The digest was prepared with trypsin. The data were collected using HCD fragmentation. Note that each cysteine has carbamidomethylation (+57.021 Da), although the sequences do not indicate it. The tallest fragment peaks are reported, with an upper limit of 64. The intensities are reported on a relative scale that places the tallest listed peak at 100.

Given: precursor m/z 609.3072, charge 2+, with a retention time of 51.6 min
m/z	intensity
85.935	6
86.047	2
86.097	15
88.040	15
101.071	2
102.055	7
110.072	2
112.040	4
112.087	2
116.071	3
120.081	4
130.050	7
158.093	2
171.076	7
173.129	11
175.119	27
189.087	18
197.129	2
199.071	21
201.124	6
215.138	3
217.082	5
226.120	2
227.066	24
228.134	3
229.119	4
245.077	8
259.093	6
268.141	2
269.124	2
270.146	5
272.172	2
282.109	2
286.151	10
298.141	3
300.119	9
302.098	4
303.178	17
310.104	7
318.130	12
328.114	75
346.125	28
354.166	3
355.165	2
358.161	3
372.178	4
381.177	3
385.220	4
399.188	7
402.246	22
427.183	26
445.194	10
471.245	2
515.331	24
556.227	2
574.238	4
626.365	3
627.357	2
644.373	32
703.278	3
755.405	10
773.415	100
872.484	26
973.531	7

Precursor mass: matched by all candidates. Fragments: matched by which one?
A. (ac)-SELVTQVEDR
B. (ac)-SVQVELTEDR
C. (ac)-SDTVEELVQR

(ac)-SDTVEELVQR, choice C. Tally of matched b and y ions: 5 for A, 3 for B and 14 for C.

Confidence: 99%
Identified fragments:
- y1, 175.119
- y2, 303.178
- y3, 402.246
- y4, 515.331
- y5, 644.373
- y6, 773.415
- y7, 872.484
- y8, 973.531
- b1, 130.050
- b2, 245.077
- b3, 346.125
- b4, 445.194
- b5, 574.238
- b6, 703.278
- y1-NH3, 158.093
- y2-NH3, 286.151
- y3-NH3, 385.220
- y5-H2O, 626.365
- y6-H2O, 755.405
- b2-H2O, 227.066
- b3-H2O, 328.114
- b4-H2O, 427.183
- b5-H2O, 556.227
- a1, 102.055
- a2, 217.082
- a3, 318.130
- TV-CO internal, 173.129
- TV internal, 201.124
- VQ internal, 228.134
- VE internal, 229.119
- EE internal, 259.093
- EEL-H2O internal, 354.166
- VEE internal, 358.161
- EEL internal, 372.178
- VEEL internal, 471.245
- immonium L/I, 86.097
- immonium D, 88.040
- immonium Q, 101.071
- immonium R-NH3, 112.087